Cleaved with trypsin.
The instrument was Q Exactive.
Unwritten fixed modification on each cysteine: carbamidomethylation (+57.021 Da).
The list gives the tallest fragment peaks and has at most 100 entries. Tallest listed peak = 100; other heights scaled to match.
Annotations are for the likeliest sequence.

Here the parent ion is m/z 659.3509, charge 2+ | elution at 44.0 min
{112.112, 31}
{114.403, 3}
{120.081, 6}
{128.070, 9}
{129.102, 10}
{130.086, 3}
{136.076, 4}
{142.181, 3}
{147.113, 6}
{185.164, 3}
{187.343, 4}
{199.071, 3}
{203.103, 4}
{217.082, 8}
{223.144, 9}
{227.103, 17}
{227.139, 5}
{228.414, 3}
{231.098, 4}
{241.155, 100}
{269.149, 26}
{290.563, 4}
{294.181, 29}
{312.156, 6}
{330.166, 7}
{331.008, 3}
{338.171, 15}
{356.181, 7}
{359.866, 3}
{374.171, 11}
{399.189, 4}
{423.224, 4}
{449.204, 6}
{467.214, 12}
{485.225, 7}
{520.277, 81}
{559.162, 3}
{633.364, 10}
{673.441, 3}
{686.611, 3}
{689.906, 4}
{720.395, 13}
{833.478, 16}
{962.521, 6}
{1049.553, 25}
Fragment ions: 147.113 = y1 +K, 294.181 = y2 +F, 423.224 = y3 +E, 520.277 = y4 +P, 633.364 = y5 +L, 720.395 = y6 +S, 833.478 = y7 +L, 962.521 = y8 +E, 1049.553 = y9 +S, 269.149 = b2 +[+26.0157]-EL, 356.181 = b3 +S, 485.225 = b4 +E, 129.102 = y1-H2O, 130.086 = y1-NH3, 338.171 = b3-H2O, 467.214 = b4-H2O, 128.070 = a1, 241.155 = a2, 199.071 = internal-SE-H2O, 217.082 = internal-SE, 227.103 = internal-PE, 312.156 = internal-LSE-H2O, 330.166 = internal-LSE, 374.171 = internal-PEF, 120.081 = Imm-F
Peptide: [+26.0157]-ELSELSLPEFK (85%); else another sequence or form (15%)
Calculated mass: 1316.6864 Da
Precursor error: +0.7 ppm
Backbone bonds with an ion: 9 of 10